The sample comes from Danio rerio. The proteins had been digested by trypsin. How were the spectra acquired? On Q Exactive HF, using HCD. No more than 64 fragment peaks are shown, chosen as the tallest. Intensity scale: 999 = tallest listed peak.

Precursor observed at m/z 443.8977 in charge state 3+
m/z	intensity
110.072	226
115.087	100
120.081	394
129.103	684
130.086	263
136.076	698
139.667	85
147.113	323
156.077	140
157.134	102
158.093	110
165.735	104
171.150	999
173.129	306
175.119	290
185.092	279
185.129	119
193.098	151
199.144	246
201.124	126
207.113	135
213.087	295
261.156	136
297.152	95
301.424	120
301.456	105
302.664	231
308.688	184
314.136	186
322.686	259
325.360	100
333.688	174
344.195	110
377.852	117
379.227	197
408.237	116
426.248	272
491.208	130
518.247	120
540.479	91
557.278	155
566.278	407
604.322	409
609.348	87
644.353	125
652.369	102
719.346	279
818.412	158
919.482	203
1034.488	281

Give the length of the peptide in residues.
The peptide is 11 residues long.

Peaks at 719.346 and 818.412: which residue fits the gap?
The observed gap, 99.066, agrees with the residue mass of valine (V), 99.068.

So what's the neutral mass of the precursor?
1328.671 Da, i.e. (m/z − 1.00728) × 3.

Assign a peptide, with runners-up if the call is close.
VVPDTVDWRDK - high, 99%

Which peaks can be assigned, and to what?
| m/z | ion |
|---|---|
| 147.11 | y1 |
| 604.32 | y4 |
| 302.66 | y4++ |
| 719.35 | y5 |
| 818.41 | y6 |
| 1034.49 | y8 |
| 566.28 | y9++ |
| 377.85 | y9+++ |
| 199.14 | b2 |
| 129.10 | y1-H2O |
| 130.09 | y1-NH3 |
| 557.28 | y9-H2O++ |
| 171.15 | a2 |
| 314.14 | internal PDT |